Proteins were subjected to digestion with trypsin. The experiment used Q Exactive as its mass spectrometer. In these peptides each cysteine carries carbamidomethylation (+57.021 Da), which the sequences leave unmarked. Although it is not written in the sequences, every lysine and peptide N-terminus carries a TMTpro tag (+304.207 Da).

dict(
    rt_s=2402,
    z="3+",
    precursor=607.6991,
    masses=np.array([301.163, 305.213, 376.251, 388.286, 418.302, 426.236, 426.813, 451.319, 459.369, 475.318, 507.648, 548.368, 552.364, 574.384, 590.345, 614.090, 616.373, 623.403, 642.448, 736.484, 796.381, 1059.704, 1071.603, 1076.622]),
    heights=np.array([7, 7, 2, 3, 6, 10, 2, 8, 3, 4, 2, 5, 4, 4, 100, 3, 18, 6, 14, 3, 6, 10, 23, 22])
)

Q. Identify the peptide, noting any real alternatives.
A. LGDPQNRIATK
Estimated confidence: confident
Alternatives: n/a

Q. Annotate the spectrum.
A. [(451.319, "y1"), (552.364, "y2"), (623.403, "y3"), (736.484, "y4"), (616.373, "y8²⁺"), (475.318, "b2"), (590.345, "b3"), (305.213, "intact tag")]

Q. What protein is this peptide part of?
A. CCAAT/enhancer-binding protein zeta (CEBPZ, Q03701), residues 391 to 401.